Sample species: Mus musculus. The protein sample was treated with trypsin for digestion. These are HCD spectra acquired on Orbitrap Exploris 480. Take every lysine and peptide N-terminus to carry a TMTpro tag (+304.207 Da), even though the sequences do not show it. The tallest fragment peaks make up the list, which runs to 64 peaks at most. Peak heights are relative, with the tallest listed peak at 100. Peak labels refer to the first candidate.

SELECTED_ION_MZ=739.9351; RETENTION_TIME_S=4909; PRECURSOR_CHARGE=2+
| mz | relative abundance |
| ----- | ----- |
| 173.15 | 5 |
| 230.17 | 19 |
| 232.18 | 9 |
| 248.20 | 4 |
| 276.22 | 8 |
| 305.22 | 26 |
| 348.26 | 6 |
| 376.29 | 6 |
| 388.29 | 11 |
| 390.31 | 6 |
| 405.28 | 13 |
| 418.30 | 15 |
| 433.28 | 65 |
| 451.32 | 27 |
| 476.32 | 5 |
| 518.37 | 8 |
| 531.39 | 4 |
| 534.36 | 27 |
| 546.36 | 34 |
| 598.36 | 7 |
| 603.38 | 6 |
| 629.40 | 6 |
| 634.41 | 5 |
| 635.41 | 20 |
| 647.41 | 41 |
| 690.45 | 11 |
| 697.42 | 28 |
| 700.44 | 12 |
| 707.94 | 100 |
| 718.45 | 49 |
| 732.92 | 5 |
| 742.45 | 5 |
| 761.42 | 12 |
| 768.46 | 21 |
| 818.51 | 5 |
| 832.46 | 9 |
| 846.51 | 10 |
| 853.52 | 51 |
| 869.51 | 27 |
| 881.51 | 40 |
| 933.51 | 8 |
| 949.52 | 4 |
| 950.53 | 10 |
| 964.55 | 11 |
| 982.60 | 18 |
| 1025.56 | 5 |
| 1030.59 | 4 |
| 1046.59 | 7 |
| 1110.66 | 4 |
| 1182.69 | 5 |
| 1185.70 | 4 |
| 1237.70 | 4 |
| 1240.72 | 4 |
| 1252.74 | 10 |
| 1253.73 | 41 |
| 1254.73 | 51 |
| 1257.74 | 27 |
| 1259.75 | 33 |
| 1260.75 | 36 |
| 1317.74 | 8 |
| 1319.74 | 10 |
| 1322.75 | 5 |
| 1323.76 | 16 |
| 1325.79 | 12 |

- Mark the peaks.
  451.32 [y1], 598.36 [y2], 761.42 [y3], 832.46 [y4], 933.51 [y5], 1046.59 [y6], 433.28 [b1], 546.36 [b2], 647.41 [b3], 718.45 [b4], 881.51 [b5], 534.36 [y2-CH4SO], 697.42 [y3-CH4SO], 768.46 [y4-CH4SO], 869.51 [y5-CH4SO], 982.60 [y6-CH4SO], 629.40 [b3-H2O], 700.44 [b4-H2O], 964.55 [b6-CH4SO], 405.28 [a1], 518.37 [a2], 690.45 [a4], 853.52 [a5], 707.94 [precursor-CH4SO 2+], 305.22 [tag ion]

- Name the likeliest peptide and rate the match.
  QLTAYM[Oxidation]K
Probability correct: 99%

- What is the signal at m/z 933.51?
  The signal at m/z 933.51 corresponds to y5, namely the last 5 residues (TAYMK), charge 1+.